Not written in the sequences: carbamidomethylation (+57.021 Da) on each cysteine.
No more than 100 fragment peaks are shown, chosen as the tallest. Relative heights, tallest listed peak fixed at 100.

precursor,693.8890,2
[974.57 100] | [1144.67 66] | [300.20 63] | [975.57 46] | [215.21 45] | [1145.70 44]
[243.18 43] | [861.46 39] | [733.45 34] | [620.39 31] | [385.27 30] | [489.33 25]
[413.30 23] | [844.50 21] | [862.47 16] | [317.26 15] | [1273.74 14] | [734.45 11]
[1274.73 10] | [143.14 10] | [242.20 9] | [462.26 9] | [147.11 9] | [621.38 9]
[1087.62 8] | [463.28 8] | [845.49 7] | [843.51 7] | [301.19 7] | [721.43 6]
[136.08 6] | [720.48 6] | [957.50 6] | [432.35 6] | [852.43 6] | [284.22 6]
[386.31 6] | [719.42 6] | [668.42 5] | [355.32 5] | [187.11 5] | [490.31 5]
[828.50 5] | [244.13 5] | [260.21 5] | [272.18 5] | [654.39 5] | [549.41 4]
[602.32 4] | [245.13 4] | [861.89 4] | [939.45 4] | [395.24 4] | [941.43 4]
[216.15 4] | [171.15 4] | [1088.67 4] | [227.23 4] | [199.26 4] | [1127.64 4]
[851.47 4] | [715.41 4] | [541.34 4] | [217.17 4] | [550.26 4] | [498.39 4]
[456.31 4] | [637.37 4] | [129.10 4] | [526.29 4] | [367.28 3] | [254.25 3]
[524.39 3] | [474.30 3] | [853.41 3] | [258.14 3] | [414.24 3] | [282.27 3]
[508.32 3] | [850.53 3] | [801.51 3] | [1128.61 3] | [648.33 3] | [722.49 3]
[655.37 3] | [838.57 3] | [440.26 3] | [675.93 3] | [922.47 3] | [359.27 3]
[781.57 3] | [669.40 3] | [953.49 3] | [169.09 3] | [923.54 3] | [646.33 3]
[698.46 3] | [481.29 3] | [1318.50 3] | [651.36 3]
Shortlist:
- IEGILQLMGDGLK (confident, 99%)
Mods: none
Chemical formula: C61H107N15O19S
Monoisotopic mass: 1385.7588 Da
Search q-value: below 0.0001
Protein match: NADH dehydrogenase (Quinone) (Nmar_0280, A9A348)
Position in protein: 122-134
Organism: Nitrosopumilus maritimus
Residues whose order the peaks leave open: none
Fragment matches:
974.57,y9
1144.67,y11
300.20,b3
975.57,y9 iso1
215.21,a2
1145.70,y11 iso1
243.18,b2
861.46,y8
733.45,y7
620.39,y6
385.27,a4
489.33,y5
413.30,b4
844.50,y8-NH3
317.26,y3
1273.74,y12
734.45,y7 iso1
1274.73,y12 iso1
242.20,y2-H2O
147.11,y1
621.38,y6 iso1
1087.62,y10
845.49,y8-NH3 iso1
843.51,y8-H2O
957.50,y9-NH3
432.35,y4
490.31,y5 iso1
260.21,y2
272.18,a3
654.39,b6
602.32,y6-H2O
395.24,b4-H2O
1088.67,y10 iso1
715.41,y7-H2O
498.39,a5
129.10,y1-H2O
526.29,b5
367.28,y7^2+
282.27,b3-H2O
508.32,b5-H2O

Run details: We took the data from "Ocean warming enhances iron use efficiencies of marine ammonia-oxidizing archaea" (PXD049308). Organism(s): Nitrosopumilus maritimus SCM1. Conditions of this sample: strain: SCM1; material: whole cells; medium: trace metal clean medium with 1 mM ammonia. Digestion of the proteins employed trypsin. Spectra from Orbitrap Fusion. Expect fragment mass errors of up to 0.5 m/z.